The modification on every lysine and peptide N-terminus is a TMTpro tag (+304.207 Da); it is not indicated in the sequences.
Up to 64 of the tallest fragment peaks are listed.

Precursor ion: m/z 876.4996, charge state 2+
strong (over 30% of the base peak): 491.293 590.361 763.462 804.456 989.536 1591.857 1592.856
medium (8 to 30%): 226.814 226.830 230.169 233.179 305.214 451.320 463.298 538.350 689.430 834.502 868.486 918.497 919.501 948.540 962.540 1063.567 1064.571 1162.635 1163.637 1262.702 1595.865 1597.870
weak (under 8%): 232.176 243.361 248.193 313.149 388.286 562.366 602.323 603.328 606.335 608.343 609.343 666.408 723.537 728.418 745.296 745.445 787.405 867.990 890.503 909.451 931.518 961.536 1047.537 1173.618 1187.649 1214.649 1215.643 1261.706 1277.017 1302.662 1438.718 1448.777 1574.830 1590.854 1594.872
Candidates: {"WVVDNAPQSK": 0.99}
Mods: only the fixed ones
Chemical formula: C67[13C]14H128N16[15N]4O22
Matched intensity: 66%
Cleavages seen: 9 of 9
Order taken from the database: none
Marked peaks: tag ion (305.214), int. PQS (313.149), y(1) (451.320), a(1) (463.298), b(1) (491.293), y(2) (538.350), a(2) (562.366), b(2) (590.361), y(3) (666.408), b(3) (689.430), y(4)-H2O (745.445), y(4) (763.462), b(4) (804.456), y(5) (834.502), prec-NH3²⁺ (867.990), a(5) (890.503), b(5) (918.497), b(5) M+1 (919.501), y(6)-NH3 (931.518), y(6) (948.540), a(6) (961.536), b(6) (989.536), y(7) (1063.567), y(7) M+1 (1064.571), y(8) (1162.635), y(8) M+1 (1163.637), b(8) (1214.649), y(9) (1261.706), y(9) M+1 (1262.702)

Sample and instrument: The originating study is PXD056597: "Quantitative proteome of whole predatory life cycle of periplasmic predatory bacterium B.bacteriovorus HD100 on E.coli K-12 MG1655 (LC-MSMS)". The material is from Bdellovibrio bacteriovorus HD100. Recorded for this sample: strain: HD100 and K-12 MG1655; material: cell pellet; genotype: wild type; medium: Ca/HEPES buffer. Digest: trypsin. The measurements were made on Orbitrap Fusion Lumos.